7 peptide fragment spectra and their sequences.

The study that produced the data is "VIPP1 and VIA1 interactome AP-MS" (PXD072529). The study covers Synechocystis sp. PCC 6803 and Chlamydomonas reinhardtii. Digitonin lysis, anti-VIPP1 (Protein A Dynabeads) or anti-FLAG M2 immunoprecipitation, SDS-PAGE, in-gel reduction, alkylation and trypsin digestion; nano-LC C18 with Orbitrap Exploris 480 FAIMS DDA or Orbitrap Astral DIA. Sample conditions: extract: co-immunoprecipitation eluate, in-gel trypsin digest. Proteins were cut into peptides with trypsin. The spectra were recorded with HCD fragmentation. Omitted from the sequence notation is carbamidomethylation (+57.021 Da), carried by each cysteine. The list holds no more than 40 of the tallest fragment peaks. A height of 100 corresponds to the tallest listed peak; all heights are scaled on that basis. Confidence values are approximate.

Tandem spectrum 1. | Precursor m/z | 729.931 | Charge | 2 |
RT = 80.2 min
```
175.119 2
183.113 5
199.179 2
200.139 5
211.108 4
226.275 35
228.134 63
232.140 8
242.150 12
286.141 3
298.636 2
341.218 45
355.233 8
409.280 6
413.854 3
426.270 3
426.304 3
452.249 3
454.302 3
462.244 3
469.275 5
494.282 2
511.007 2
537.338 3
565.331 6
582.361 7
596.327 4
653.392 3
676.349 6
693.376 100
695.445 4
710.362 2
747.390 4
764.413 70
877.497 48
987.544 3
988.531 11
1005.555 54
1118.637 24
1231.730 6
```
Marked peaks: 175.119 (y1), 232.140 (y2), 596.327 (y6), 693.376 (y7), 764.413 (y8), 877.497 (y9), 1005.555 (y10), 1118.637 (y11), 1231.730 (y12), 228.134 (b2), 341.218 (b3), 454.302 (b4), 582.361 (b5), 695.445 (b6), 676.349 (y7-NH3), 747.390 (y8-NH3), 988.531 (y10-NH3), 211.108 (b2-NH3), 565.331 (b5-NH3), 200.139 (a2), 426.304 (a4), 242.150 (LQ internal), 355.233 (LLQ internal), 426.270 (LQLA internal), 462.244 (PGGHL internal), 469.275 (NLLQ internal)
Ranking: {"LNLLQLAPGGHLGR": 0.99}
Protein: Large ribosomal subunit protein uL4 C-terminal domain-containing protein (CHLRE_09g397697v5, A8J0I0)
Location: 235-248
Order not shown by the fragments: L1-N2, G9-L12

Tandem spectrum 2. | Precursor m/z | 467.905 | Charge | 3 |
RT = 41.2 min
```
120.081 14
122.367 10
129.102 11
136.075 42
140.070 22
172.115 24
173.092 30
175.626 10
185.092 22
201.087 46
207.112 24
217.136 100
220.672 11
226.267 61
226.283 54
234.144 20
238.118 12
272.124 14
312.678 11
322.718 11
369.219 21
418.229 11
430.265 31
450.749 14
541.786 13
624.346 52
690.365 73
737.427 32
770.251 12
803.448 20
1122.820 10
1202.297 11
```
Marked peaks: 234.144 (y2), 430.265 (y4), 624.346 (y6), 312.678 (y6 2+), 737.427 (y7), 369.219 (y7 2+), 450.749 (y8 2+), 129.102 (y1-H2O), 541.786 (y10-H2O 2+), 272.124 (AEA internal), 136.075 (imm(Y))
Ranking: {"ETAEAYLGHPVSK": 0.90}
Protein: Uncharacterized protein (CHLRE_09g393200v5, A0A2K3DDD4)
Location: 163-175
Order not shown by the fragments: E1-A5, G8-H9, P10-V11, S12-K13

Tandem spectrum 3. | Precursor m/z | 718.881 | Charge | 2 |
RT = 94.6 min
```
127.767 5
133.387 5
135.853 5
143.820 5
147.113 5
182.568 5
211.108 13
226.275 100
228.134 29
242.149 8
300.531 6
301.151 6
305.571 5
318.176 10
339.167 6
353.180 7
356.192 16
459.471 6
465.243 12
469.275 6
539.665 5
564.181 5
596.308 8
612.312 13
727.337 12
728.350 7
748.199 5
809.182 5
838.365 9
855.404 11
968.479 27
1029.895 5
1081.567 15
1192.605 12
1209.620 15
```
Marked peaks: 147.113 (y1), 318.176 (y3), 465.243 (y4), 612.312 (y5), 727.337 (y6), 855.404 (y7), 968.479 (y8), 1081.567 (y9), 1209.620 (y10), 228.134 (b2), 356.192 (b3), 469.275 (b4), 301.151 (y3-NH3), 838.365 (y7-NH3), 1192.605 (y10-NH3), 596.308 (y10-H2O 2+), 211.108 (b2-NH3), 339.167 (b3-NH3), 242.149 (QL internal)
Ranking: {"VQQLLQDFFNGK": 0.99}
Order not shown by the fragments: V1-Q2, N10-G11

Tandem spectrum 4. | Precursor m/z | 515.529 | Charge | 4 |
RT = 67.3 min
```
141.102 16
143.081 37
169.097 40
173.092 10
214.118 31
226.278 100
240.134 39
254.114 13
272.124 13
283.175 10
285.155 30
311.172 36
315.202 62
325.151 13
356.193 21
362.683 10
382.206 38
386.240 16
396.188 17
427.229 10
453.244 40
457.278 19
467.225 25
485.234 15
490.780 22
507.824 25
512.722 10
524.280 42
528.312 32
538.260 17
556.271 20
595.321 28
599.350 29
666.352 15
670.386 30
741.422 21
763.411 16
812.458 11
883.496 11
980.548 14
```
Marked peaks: 315.202 (y3), 386.240 (y4), 457.278 (y5), 528.312 (y6), 599.350 (y7), 670.386 (y8), 741.422 (y9), 812.458 (y10), 883.496 (y11), 980.548 (y12), 490.780 (y12 2+), 272.124 (b3), 485.234 (b6), 556.271 (b7), 254.114 (b3-H2O), 325.151 (b4-H2O), 396.188 (b5-H2O), 467.225 (b6-H2O), 538.260 (b7-H2O), 173.092 (a2), 141.102 (AP-CO internal), 143.081 (AA internal), 169.097 (AP internal), 214.118 (AAA internal), 240.134 (AAP internal), 285.155 (AAAA internal), 311.172 (AAAP internal), 382.206 (PAAAA internal), 453.244 (PAAAAA internal)
Ranking: {"EAAAAAAPAAAAAAPAAAAAAAAPAK": 0.99}
Protein: tRNA-binding domain-containing protein (CHLRE_03g145967v5, A0A2K3DVD7)
Location: 221-246
Order not shown by the fragments: E1-A3, P8-A14, P24-K26

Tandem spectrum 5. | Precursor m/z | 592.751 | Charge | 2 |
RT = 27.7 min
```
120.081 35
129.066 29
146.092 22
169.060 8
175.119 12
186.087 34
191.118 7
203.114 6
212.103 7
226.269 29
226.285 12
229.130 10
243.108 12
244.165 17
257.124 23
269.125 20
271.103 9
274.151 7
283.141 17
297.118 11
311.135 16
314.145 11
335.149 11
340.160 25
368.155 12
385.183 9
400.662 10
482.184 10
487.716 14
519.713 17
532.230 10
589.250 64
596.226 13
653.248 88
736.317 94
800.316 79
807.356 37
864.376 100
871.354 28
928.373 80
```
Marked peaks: 175.119 (y1), 335.149 (y2), 482.184 (y3), 596.226 (y4), 653.248 (y5), 800.316 (y6), 400.662 (y6 2+), 871.354 (y7), 928.373 (y8), 129.066 (b2), 257.124 (b3), 314.145 (b4), 385.183 (b5), 532.230 (y4-CH4SO), 589.250 (y5-CH4SO), 736.317 (y6-CH4SO), 807.356 (y7-CH4SO), 864.376 (y8-CH4SO), 297.118 (b4-NH3), 368.155 (b5-NH3), 229.130 (a3), 186.087 (GQ internal), 243.108 (GQG internal), 120.081 (imm(F))
Ranking: {"AGQGAFGNM[+15.9949]CR": 0.99}
Protein: Large ribosomal subunit protein uL4 C-terminal domain-containing protein (CHLRE_09g397697v5, A8J0I0)
Location: 87-97
Order not shown by the fragments: A1-G2

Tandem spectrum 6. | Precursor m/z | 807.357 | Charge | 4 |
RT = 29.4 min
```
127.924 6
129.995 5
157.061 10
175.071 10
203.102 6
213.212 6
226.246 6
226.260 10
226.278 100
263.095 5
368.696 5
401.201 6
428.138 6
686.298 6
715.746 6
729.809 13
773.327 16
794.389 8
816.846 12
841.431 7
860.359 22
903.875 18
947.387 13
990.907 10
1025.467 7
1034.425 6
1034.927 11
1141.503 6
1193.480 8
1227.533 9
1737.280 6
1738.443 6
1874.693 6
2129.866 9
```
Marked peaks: 794.389 (y7), 1025.467 (y10), 1227.533 (y12), 686.298 (y14 2+), 729.809 (y15 2+), 773.327 (y16 2+), 816.846 (y17 2+), 860.359 (y18 2+), 903.875 (y19 2+), 947.387 (y20 2+), 990.907 (y21 2+), 1034.425 (y22 2+), 1193.480 (y26 2+), 401.201 (b4), 841.431 (b8), 157.061 (SS-H2O internal), 175.071 (SS internal), 1034.927 (y22 2+ isotope)
Ranking: {"IGETLAQQSGSSSSSSSSSSGSSDSGSSSSEEKK": 0.90}
Protein: Uncharacterized protein (CHLRE_09g393200v5, A0A2K3DDD4)
Location: 630-663
Order not shown by the fragments: I1-T4, L5-Q8, S9-S12, G21-S22, S23-D24, S25-S27, S28-K34

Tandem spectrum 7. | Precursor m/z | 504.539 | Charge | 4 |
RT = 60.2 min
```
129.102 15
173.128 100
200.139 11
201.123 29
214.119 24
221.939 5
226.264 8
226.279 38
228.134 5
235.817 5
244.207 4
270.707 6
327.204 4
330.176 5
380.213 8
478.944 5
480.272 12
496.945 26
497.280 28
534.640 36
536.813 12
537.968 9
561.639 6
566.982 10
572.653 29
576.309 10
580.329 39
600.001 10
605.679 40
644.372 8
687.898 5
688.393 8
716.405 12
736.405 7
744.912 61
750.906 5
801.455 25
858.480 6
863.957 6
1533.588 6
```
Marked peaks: 380.213 (y8 2+), 480.272 (y10 2+), 536.813 (y11 2+), 580.329 (y12 2+), 644.372 (y13 2+), 687.898 (y14 2+), 716.405 (y15 2+), 744.912 (y16 2+), 496.945 (y16 3+), 801.455 (y17 2+), 534.640 (y17 3+), 858.480 (y18 2+), 572.653 (y18 3+), 605.679 (y19 3+), 201.123 (b2), 736.405 (y16-NH3 2+), 173.128 (a2), 200.139 (NL-CO internal), 214.119 (VN internal), 228.134 (NL internal), 327.204 (LVN internal), 330.176 (GGSK internal), 497.280 (y16 3+ isotope), 688.393 (y14 2+ isotope)
Ranking: {"SLVNLGGSKSISISVARGGGR": 0.99}
Protein: Keratin, type II cytoskeletal 1 (KRT1, P04264)
Location: 66-86
Order not shown by the fragments: S1-L2, S12-I13, S14-R21